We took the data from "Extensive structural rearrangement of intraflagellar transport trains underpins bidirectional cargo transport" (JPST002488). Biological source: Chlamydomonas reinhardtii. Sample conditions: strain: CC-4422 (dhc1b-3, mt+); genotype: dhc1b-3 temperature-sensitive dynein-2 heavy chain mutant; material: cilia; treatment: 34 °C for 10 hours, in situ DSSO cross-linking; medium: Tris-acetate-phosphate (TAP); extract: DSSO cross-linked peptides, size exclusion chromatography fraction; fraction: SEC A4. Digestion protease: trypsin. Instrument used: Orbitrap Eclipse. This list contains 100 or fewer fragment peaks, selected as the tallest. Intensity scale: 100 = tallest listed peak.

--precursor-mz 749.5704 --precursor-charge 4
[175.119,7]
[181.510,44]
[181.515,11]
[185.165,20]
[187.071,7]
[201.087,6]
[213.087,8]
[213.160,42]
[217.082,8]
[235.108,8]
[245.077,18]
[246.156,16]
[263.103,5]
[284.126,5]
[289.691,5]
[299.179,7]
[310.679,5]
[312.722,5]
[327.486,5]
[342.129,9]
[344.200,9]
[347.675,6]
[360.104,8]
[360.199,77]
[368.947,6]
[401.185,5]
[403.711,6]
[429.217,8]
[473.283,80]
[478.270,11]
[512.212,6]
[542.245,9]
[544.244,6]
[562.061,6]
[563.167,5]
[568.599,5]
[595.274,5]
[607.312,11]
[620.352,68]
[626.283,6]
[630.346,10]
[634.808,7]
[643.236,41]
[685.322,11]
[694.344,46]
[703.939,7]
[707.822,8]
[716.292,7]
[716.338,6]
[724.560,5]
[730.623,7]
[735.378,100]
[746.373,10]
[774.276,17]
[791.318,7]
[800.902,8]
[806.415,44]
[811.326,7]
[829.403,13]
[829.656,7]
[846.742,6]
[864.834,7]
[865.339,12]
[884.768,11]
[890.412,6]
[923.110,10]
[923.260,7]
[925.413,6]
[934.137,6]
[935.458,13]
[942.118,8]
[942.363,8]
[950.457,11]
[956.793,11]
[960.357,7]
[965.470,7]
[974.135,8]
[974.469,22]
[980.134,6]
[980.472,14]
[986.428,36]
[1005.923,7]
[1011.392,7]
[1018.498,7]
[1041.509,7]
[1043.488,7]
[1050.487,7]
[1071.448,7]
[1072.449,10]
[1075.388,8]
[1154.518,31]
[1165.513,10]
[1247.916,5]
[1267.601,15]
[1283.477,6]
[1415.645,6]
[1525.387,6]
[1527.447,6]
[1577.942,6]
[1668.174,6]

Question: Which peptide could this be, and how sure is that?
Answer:
* VLMPDEWDPALM(+15.99)GDDEDDEADFINAR [firm, 99%]

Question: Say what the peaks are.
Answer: y1 = 175.12, a2 = 185.17, internal-AD = 187.07, internal-EA = 201.09, internal-PD = 213.09, b2 = 213.16, internal-DE-CO = 217.08, internal-DF-CO = 235.11, internal-DE = 245.08, y2 = 246.16, internal-DF = 263.10, internal-DPA = 284.13, y5^2 = 310.68, internal-PDE = 342.13, b3 = 344.20, internal-DDE = 360.10, y3 = 360.20, y7^2 = 403.71, internal-PALM(+15.99) = 429.22, y4 = 473.28, y5 = 620.35, internal-PDEWD = 643.24, b6 = 685.32, y6 = 735.38, y14^2 = 791.32, y7 = 806.42, y15^2 = 864.83, y15^2 M+1 = 865.34, y8 = 935.46, b8 = 986.43, y9 = 1050.49, b10 = 1154.52, y10 = 1165.51, b11 = 1267.60

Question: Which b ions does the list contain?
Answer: b2, b3, b6, b8, b10 and b11.

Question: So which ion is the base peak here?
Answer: That's y6 at m/z 735.378, in other words the last 6 residues (DFINAR), charge 1+.